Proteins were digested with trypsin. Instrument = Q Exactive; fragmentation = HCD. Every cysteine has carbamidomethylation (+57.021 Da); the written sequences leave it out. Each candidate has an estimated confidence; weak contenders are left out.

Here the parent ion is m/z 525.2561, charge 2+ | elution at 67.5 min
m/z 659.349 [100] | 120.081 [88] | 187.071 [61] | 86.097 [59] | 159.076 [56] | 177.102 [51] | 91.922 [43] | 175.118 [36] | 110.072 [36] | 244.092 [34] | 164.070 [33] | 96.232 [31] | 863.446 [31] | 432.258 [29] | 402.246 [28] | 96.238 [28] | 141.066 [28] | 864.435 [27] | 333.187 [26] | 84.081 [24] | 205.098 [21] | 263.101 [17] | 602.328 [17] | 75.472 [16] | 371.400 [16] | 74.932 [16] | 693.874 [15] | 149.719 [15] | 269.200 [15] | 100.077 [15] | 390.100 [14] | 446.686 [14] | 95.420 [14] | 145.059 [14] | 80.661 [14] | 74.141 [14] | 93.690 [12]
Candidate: GEGFGAEVQR 99%
Monoisotopic mass: 1048.4938 Da | Error: +3.7 ppm | Intensity explained: 47% | Backbone bonds with an ion: 6 of 9 | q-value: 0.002 | Precursor neutral mass: 1048.498 Da
Labelled peaks: 659.349: y6, 120.081: F immonium, 187.071: b2, 159.076: a2, 177.102: int GF-CO, 175.118: y1, 244.092: b3, 863.446: y8, 402.246: y3, 205.098: int GF, 602.328: y5